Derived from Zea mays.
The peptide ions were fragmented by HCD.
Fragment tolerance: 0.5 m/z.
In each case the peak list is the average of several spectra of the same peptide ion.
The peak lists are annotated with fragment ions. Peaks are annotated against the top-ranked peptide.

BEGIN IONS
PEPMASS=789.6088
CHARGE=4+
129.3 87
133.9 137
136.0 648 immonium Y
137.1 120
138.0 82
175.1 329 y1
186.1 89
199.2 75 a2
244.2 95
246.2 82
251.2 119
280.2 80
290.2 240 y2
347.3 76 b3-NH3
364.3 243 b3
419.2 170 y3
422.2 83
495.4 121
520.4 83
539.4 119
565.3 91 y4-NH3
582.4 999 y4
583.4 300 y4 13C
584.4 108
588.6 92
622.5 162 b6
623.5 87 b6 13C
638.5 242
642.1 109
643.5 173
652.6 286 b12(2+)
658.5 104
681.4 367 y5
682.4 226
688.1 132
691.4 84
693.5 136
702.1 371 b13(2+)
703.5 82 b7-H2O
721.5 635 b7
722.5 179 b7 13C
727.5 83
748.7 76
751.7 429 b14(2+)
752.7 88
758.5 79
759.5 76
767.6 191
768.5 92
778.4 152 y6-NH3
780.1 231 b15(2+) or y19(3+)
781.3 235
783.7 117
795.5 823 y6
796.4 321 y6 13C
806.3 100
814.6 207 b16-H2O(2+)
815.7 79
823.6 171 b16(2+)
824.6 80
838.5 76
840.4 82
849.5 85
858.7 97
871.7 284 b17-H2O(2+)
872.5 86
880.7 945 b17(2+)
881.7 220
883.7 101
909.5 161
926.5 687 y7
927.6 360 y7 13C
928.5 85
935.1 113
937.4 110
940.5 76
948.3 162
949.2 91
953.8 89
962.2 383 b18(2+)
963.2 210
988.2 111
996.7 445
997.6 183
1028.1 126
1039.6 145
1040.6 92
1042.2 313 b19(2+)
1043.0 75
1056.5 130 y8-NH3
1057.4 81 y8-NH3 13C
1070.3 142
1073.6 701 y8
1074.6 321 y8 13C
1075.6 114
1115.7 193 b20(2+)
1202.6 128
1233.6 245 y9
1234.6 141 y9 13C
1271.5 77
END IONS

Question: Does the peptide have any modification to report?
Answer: Yes, it carries carbamidomethylation on C9 and carbamidomethylation on C19.

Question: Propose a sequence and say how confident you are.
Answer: LLHGSNVPC(cam)TSHVVGSNYC(cam)FMNVYEDR (confidence 99%)

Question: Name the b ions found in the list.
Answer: b3, b6, b7, b12, b13, b14, b16, b17, b18, b19 and b20.

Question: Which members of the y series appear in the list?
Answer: y1, y2, y3, y4, y5, y6, y7, y8 and y9.